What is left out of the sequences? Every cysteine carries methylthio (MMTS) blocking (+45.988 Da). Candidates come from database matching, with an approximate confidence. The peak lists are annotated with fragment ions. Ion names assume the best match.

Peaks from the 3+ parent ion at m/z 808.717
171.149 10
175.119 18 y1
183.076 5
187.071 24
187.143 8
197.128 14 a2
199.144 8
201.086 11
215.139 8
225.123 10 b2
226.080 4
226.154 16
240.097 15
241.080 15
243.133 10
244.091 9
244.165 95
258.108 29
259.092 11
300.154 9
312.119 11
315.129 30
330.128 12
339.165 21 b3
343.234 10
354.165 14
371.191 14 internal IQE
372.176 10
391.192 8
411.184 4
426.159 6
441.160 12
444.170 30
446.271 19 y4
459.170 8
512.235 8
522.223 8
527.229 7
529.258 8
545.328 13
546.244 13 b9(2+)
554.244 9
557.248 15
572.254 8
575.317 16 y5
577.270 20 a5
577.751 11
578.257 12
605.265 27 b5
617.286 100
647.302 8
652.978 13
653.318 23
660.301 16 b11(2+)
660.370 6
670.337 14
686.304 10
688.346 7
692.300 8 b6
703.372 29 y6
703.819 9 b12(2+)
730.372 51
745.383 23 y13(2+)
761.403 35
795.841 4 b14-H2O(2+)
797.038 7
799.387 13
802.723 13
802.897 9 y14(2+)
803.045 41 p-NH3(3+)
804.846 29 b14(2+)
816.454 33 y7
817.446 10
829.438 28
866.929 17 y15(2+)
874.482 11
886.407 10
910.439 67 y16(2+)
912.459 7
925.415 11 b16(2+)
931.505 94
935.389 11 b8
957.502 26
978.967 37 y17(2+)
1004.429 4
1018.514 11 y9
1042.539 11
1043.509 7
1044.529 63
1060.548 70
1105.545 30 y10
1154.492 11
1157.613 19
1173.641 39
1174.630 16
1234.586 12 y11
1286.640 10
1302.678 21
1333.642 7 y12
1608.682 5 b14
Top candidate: (-17.03)-QINEHSQDRVESSDIQEALSR, 99%
Modified residues: cyclisation to pyroglutamate on the N-terminus
Intensity explained: 31%
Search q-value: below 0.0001
Protein match: DNA replication licensing factor MCM4 (MCM4, P30665)
Precursor neutral mass: 2423.129 Da
Order taken from the database: Q1-I2, S13-D14, A18-S20

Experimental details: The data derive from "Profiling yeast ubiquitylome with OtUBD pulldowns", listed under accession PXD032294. In terms of species, the sample is from Saccharomyces cerevisiae. Sample conditions: material: whole cell lysate, affinity pulldown eluate; medium: YPD; time: mid-exponential phase. Proteolysis: trypsin. These spectra were measured on Q Exactive.